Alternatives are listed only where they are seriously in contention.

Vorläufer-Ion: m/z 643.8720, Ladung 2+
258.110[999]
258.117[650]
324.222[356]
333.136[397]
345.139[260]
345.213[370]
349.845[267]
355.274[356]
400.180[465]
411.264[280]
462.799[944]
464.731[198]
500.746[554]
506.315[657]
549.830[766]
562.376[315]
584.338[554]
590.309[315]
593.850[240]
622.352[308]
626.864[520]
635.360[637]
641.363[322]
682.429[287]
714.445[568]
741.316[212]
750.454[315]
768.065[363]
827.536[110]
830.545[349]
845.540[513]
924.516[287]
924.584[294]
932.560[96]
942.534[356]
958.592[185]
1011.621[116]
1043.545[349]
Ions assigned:
- y3, 345.213
- y6, 714.445
- y7, 827.536
- y8, 924.584
- y8 2+, 462.799
- y9, 1011.621
- y9 2+, 506.315
- y10 2+, 549.830
- b9, 942.534
- y5-NH3, 584.338
- b3-H2O, 258.110
- b4-H2O, 345.139
- b9-H2O, 924.516
- precursor-NH3 2+, 635.360
Top candidate: TSSSPILKQTPK (98%)
PTMs: none
Formula: C56H99N15O19
Calculated monoisotopic mass: 1285.7242 Da
Precursor mass error: +4.1 ppm
Bonds covered: 6 of 11
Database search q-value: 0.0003
Taxon: Caulobacter vibrioides
Residues whose order the peaks leave open: T1-S2, L7-Q9, T10-K12

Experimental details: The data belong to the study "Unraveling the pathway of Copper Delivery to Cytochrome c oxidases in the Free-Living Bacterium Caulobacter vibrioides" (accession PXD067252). Taxonomy: Caulobacter vibrioides NA1000. The sample: strain: NA1000; material: whole cells. Proteins were proteolysed with trypsin. Spectra from timsTOF Pro.